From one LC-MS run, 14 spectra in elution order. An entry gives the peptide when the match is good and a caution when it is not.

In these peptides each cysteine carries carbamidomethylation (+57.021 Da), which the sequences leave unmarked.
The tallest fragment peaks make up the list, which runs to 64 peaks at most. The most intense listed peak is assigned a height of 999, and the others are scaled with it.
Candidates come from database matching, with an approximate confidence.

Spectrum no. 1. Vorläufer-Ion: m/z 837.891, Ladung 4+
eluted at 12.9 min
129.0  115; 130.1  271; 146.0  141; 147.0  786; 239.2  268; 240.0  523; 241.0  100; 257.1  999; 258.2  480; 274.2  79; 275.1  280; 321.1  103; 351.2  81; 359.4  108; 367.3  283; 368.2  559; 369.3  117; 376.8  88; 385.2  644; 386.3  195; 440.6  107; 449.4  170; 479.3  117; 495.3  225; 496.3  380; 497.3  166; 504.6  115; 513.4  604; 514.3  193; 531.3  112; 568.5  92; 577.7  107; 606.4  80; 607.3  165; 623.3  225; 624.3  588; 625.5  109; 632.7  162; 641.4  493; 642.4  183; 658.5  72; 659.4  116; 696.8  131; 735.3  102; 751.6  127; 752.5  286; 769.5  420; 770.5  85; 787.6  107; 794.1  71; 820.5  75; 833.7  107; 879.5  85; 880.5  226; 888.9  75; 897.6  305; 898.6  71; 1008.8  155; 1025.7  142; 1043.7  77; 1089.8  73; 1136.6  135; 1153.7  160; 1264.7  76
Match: not identified

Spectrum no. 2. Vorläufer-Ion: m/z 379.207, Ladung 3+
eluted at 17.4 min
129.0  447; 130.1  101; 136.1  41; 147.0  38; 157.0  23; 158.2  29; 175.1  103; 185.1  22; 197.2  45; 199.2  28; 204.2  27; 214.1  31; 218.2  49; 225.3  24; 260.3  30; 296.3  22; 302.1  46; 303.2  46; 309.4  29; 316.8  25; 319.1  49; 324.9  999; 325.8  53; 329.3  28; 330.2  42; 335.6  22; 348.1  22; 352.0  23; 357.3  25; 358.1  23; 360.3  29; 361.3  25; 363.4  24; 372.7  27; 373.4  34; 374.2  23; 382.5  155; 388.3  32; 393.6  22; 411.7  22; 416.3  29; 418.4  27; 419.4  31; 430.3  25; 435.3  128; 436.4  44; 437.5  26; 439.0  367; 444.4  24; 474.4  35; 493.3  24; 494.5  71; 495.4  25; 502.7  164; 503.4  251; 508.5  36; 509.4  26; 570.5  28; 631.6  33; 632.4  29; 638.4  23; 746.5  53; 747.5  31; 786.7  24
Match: MKIDGRPYR - fairly high, 95%
Modifications: none | Intensity explained: 46% | Source protein: Methylthioribose-1-phosphate isomerase (mtnA, B7KZ66)
Peak labels: 136.1 = Imm-Y, 175.1 = y1, 260.3 = b2, 324.9 = y5^2, 382.5 = y6^2, 435.3 = y3, 436.4 = y3 isotope, 439.0 = y7^2, 502.7 = y8^2

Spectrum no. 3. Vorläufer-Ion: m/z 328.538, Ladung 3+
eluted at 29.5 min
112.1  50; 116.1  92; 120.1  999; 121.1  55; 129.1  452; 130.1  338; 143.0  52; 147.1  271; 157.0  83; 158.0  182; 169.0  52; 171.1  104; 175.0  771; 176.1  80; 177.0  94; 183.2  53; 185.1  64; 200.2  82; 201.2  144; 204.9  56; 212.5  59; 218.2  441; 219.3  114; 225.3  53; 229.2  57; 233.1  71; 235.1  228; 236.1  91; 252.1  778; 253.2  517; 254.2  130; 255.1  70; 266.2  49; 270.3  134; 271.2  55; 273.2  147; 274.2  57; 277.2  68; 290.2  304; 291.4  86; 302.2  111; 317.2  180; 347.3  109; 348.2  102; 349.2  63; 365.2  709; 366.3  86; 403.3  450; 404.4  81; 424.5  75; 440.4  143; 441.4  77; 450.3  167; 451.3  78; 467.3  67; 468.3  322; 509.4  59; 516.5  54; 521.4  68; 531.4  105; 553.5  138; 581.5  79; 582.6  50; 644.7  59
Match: IRPTLIDR - medium, 80%
Peak labels: 175.0 = y1, 270.3 = b2, 273.2 = y2-NH3, 290.2 = y2, 403.3 = y3, 404.4 = y3 isotope, 450.3 = b4-H2O, 468.3 = b4, 516.5 = y4, 581.5 = b5

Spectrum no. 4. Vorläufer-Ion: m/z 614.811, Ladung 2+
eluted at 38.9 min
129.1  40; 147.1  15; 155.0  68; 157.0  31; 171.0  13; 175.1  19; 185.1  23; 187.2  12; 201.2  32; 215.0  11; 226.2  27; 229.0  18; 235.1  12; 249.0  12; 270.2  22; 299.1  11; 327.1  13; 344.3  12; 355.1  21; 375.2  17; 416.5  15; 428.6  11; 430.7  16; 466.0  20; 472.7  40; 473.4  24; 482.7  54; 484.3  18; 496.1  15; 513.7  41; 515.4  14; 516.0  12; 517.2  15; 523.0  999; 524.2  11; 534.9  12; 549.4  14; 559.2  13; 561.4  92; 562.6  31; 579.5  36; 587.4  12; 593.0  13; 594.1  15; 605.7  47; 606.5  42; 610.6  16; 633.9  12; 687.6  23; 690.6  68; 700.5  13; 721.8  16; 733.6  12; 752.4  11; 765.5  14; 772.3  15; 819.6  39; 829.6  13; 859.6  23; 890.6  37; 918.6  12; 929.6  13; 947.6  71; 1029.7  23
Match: ALPGAEEGELSR - fairly high, 95%
Modifications: none | Intensity explained: 56% | Source protein: Ribonuclease 3 (rnc, A0A1P8QUP5)
Peak labels: 185.1 = b2, 523.0 = y10^2, 561.4 = y5, 562.6 = y5 isotope, 579.5 = y11^2, 690.6 = y6, 819.6 = y7, 890.6 = y8, 947.6 = y9

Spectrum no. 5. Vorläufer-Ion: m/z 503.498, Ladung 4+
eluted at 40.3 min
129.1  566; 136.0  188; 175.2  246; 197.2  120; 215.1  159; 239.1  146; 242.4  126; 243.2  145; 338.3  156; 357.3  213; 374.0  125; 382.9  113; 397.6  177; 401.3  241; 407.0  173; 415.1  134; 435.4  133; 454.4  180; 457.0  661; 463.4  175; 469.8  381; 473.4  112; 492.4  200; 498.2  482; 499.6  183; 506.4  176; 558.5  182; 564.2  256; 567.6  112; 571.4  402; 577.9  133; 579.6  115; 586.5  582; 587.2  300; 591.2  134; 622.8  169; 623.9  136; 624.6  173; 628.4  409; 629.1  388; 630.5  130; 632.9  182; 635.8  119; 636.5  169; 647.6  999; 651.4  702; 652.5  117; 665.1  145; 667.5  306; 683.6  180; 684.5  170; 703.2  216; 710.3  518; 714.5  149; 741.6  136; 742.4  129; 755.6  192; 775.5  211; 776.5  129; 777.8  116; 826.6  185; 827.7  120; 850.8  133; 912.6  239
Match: AGERVDLVCVHAEDGVER - fairly high, 95%
Modifications: only the fixed ones | Intensity explained: 28%
Peak labels: 129.1 = b2, 175.2 = y1, 457.0 = y8^2, 506.4 = y9^2, 586.5 = y10^2, 628.4 = b6, 635.8 = y11^2, 647.6 = y17^3, 775.5 = y7, 912.6 = y8

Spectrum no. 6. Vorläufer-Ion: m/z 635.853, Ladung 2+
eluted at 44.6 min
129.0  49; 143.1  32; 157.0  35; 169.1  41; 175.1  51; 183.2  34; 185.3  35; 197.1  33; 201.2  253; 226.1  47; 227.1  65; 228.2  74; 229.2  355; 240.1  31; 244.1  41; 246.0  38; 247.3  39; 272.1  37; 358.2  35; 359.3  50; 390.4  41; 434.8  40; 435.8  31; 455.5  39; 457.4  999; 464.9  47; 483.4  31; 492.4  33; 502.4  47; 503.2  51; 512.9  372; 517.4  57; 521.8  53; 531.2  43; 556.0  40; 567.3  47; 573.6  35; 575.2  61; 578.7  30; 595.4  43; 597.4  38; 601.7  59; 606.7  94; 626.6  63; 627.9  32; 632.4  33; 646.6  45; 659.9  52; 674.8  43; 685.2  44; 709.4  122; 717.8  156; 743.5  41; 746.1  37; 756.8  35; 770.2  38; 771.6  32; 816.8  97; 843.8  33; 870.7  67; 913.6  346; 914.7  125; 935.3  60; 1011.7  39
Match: DLEPVAETLKR - fairly high, 95%
Modifications: none | Intensity explained: 55% | Source protein: Argininosuccinate lyase (argH, A9W714)
Peak labels: 175.1 = y1, 201.2 = a2, 229.2 = b2, 358.2 = b3, 457.4 = y8^2, 512.9 = y9-H2O^2, 517.4 = y4, 646.6 = y5, 717.8 = y6, 816.8 = y7, 913.6 = y8, 914.7 = y8 isotope

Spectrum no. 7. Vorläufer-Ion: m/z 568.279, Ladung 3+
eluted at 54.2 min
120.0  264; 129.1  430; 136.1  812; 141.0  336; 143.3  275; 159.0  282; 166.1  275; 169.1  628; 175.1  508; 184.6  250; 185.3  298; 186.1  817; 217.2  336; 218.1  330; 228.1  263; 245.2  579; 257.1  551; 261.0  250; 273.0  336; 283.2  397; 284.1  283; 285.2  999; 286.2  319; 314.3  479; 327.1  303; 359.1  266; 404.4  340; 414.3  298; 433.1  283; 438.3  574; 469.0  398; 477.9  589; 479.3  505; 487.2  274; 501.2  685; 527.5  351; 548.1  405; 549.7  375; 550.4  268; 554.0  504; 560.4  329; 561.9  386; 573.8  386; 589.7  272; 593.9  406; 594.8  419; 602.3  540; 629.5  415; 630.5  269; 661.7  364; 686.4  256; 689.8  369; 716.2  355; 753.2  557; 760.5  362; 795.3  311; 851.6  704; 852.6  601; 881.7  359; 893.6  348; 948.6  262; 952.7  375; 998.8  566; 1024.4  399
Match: unassigned

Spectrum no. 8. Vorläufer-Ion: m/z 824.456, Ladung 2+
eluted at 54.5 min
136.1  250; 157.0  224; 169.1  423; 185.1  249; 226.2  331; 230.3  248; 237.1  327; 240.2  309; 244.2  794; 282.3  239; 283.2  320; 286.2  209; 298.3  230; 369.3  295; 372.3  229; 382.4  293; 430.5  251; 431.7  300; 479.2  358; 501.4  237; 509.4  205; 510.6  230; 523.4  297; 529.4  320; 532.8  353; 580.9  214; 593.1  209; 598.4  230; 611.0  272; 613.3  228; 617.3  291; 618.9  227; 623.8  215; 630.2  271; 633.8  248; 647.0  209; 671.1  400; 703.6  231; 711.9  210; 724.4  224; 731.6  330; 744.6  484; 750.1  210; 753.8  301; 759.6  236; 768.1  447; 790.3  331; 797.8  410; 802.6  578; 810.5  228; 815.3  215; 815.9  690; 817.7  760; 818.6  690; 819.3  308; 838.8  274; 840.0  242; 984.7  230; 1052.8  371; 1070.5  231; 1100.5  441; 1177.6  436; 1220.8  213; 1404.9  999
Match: no reliable match

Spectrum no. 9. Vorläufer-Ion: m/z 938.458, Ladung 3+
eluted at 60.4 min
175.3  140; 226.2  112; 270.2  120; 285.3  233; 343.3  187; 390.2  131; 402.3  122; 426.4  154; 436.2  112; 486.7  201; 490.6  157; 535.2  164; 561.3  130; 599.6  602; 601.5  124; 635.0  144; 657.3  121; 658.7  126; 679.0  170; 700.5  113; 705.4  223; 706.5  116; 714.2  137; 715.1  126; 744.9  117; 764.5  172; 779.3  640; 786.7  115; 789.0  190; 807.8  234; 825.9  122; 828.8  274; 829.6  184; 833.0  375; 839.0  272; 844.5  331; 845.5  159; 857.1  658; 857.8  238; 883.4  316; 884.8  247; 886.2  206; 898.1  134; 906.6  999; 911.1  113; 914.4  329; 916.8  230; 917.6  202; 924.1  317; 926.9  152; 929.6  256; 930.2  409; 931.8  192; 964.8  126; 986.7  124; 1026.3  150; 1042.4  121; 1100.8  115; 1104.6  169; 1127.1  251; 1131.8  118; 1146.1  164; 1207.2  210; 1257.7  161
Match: no confident match

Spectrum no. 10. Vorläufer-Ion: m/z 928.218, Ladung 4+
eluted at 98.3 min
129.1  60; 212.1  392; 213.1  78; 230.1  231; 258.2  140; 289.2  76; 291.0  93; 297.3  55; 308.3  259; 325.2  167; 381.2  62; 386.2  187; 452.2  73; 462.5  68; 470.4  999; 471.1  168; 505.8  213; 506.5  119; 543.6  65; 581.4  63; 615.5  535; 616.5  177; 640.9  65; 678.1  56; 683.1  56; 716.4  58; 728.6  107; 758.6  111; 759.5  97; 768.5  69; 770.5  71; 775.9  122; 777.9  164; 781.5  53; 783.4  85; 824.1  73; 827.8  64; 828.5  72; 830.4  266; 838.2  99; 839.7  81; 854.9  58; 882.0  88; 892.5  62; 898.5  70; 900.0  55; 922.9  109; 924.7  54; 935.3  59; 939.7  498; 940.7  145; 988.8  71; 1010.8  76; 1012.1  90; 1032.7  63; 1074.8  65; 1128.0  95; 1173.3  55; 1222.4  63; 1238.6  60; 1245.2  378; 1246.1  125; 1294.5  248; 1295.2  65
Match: ALLTATPTADEAAGTAVTSAADCDAIQALLHETQRR - very low, 25%
Peak labels: 230.1 = y3^2, 381.2 = b4-H2O, 470.4 = b5, 683.1 = y11^2, 728.6 = b16^2, 775.9 = y13^2, 777.9 = b17^2, 828.5 = b18^2, 898.5 = b20-H2O^2, 939.7 = y7, 940.7 = y7 isotope, 1128.0 = y20^2, 1294.5 = b27^2

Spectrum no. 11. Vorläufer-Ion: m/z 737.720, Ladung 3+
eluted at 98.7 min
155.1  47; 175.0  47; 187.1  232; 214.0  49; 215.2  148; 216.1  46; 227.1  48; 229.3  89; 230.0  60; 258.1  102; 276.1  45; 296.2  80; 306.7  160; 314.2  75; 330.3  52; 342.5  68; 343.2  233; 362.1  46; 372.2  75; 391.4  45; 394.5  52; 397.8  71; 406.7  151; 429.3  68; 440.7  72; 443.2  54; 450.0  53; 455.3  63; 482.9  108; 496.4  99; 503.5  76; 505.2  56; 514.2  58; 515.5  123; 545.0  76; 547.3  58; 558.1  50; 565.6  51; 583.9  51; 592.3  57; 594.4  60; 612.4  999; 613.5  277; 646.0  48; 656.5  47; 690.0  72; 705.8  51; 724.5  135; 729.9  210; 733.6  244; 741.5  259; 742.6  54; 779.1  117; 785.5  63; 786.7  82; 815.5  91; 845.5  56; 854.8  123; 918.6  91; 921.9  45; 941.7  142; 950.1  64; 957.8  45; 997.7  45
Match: DVQMGGNIGTAILSLEPPAATR - high, 99%
Modifications: none | Intensity explained: 41% | Source protein: UDP-N-acetylmuramoylalanine--D-glutamate ligase (murD, B7KU71)
Peak labels: 215.2 = b2, 306.7 = y6^2, 343.2 = b3, 515.5 = y5, 594.4 = y6-H2O, 612.4 = y6, 613.5 = y6 isotope, 724.5 = y7-NH3, 741.5 = y7, 742.6 = y7 isotope, 815.5 = b8, 941.7 = y9

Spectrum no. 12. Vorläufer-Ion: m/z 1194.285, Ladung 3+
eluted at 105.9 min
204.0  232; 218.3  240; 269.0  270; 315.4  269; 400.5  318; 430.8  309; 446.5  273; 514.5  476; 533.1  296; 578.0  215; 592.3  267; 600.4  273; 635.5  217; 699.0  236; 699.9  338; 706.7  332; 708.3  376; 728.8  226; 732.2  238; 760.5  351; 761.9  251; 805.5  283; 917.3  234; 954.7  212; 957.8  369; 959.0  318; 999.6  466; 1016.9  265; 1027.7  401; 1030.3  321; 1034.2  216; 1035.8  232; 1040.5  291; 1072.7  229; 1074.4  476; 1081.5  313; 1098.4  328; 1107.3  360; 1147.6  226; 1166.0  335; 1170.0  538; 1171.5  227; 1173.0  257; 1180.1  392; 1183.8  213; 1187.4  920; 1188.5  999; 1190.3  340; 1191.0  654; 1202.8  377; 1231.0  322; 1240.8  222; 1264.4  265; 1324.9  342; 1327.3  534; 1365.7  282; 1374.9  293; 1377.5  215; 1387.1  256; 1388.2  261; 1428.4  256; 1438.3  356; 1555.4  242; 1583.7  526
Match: no confident match

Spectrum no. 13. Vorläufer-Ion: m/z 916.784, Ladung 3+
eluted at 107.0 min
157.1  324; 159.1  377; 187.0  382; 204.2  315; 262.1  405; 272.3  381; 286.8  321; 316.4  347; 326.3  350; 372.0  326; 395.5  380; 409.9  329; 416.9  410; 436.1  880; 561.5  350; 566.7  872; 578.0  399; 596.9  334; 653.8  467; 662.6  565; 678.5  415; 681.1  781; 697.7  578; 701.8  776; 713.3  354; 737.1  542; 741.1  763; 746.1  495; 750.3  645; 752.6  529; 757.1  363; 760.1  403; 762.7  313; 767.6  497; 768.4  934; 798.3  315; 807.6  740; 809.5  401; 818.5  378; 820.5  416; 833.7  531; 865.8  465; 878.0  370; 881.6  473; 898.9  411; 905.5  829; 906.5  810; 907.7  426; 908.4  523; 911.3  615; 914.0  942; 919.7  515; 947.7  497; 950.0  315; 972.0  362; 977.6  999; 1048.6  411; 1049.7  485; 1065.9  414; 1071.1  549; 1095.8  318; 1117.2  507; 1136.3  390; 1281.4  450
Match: ALPLLDLTDLSDACTTAAVEELCEK - fairly high, 90%
Modifications: only the fixed ones | Intensity explained: 18% | Source protein: Deoxyribose-phosphate aldolase (deoC, A0AAX3WBZ7)
Peak labels: 157.1 = a2, 395.5 = b4, 436.1 = y3, 678.5 = y5, 750.3 = b14^2, 807.6 = y6, 898.9 = y16^2, 972.0 = b19^2, 977.6 = y8, 1048.6 = y9

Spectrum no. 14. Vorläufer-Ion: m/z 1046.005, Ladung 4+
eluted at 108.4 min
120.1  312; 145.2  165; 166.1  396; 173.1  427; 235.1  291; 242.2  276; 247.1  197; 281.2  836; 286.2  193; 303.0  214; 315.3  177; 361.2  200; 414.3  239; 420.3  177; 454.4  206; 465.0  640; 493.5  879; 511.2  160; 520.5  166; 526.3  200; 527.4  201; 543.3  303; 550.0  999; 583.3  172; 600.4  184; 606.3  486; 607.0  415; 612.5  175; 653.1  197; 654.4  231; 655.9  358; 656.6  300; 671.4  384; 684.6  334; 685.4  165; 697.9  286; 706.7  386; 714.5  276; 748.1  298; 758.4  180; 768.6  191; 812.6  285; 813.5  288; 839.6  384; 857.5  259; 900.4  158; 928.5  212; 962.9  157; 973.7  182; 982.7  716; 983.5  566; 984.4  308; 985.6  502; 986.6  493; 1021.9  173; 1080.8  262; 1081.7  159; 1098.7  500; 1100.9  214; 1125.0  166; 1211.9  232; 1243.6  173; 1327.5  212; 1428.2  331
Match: unidentified

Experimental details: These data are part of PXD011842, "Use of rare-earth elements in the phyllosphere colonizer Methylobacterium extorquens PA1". Species of origin: Methylorubrum extorquens PA1. Recorded for this sample: strain: PA1; material: bacterial cells. Peptides were produced with trypsin as the protease. Recorded with HCD fragmentation (instrument: Orbitrap Fusion). Fragment masses are of low resolution, good to about 0.5 m/z.